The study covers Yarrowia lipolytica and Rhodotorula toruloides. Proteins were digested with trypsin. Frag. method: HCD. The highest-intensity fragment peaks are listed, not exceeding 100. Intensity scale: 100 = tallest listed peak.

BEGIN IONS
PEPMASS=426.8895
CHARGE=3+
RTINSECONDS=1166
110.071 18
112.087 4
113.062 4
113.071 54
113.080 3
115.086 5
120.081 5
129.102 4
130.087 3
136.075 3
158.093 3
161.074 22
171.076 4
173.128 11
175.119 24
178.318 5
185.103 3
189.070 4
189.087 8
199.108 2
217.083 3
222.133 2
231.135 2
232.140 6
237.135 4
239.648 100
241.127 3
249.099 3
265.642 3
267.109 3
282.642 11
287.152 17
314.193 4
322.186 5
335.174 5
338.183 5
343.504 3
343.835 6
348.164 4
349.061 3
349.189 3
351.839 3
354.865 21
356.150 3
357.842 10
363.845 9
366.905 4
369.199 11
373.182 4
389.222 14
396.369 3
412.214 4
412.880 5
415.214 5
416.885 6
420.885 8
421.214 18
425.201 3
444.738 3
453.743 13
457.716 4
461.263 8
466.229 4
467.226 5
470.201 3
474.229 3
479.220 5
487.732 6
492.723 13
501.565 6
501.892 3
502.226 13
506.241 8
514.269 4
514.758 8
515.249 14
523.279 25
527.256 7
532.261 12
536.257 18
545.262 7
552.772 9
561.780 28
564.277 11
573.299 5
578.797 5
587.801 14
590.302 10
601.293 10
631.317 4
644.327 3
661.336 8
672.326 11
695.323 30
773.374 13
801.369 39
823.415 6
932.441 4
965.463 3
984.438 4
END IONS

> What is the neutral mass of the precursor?
In daltons, 1277.647, from (m/z − 1.00728) × 3.

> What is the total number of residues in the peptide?
The peptide is 10 residues long.

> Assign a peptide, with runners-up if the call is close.
SEREVAEFRR
Estimated confidence: 99%

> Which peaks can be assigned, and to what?
y1 +R 175.119, y3^2+ +FR 239.648, y6^2+ +VAE 389.222, y7^2+ +E 453.743, y8^3+ +R 354.865, b2 +SE 217.083, b3 +R 373.182, b4 +E 502.226, b5 +V 601.293, b6 +A 672.326, b7 +E 801.369, b9^2+ +FR 552.772, y1-NH3 158.093, y2-NH3 314.193, y3-NH3 461.263, y3-NH3^2+ 231.135, y4-NH3 590.302, y5-NH3 661.336, y7-H2O^2+ 444.738, y8-NH3^2+ 523.279, y9-NH3^2+ 587.801, a2 189.087, a4 474.229, a5 573.299, a7 773.374, prec-H2O^3+ 420.885, prec-NH3^3+ 421.214, R-NH3 immonium 112.087, F immonium 120.081